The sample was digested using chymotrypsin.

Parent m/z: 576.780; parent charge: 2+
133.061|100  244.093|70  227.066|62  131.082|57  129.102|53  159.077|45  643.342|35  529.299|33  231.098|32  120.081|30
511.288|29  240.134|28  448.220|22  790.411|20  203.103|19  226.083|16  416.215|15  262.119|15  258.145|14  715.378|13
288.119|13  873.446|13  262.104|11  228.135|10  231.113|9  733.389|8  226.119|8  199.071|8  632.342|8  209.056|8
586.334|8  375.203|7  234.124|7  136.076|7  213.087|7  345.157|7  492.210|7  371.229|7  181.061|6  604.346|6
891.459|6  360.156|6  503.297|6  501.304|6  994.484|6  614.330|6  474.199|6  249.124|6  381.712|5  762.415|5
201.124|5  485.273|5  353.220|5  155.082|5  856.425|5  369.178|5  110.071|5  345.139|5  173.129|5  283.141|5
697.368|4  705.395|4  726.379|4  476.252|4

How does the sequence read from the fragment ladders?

The neutral mass is 1151.545 Da for the 2+ precursor at m/z 576.780.

Starting from water plus a proton (19.018), the y series reads from the C-terminus:
y1 133.061: +114.043 = N
y2 262.104: +129.043 = E
y(n) 994.484: +732.380 = a gap, not read here
Interval from the last y ion to the full peptide (MH+): 158.07 = perhaps A + S, or G + T (order unknown)

b ladder from the N-terminus, baseline proton = 1.007:
b2 159.077: +158.070 = perhaps A + S, or G + T (order unknown)
b3 288.119: +129.042 = E
b4 416.215: +128.096 = K
b5 529.299: +113.084 = L/I
b6 643.342: +114.043 = N
b7 790.411: +147.069 = F
b8 891.459: +101.048 = T
Interval from the last b ion to the full peptide (MH+ less H2O): 243.08 = perhaps D + Q, or E + N, or G + W (order unknown)

Combined: [gap 158.070]EKLNFTEN. These steps give only the mass of each gap. Leu and Ile weigh the same, so both are written L.

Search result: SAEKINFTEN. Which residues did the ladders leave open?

158.070 Da is SA, whose residues add up to 158.069.
The peptide's calculated mass is 1151.546 Da.

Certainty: almost certain, 99%
Fragment annotation:
mz,ion
133.06,y1
244.09,y2-18
131.08,a2
159.08,b2
643.34,b6
529.30,b5
231.10,internal-TE
120.08,imm. F
511.29,b5-18
240.13,internal-EK-18
790.41,b7
203.10,internal-TE-28
416.22,b4
262.12,internal-NF
258.15,internal-EK
288.12,b3
873.45,b8-18
262.10,y2
228.14,internal-IN
231.11,internal-FT-18
375.20,internal-INF
234.12,internal-NF-28
213.09,internal-TE-18
492.21,y4-18
371.23,internal-EKI
891.46,b8
503.30,internal-KINF
501.30,a5
994.48,y8
249.12,internal-FT
762.42,a7
485.27,internal-EKIN
353.22,internal-EKI-18
345.14,y3-18
476.25,internal-INFT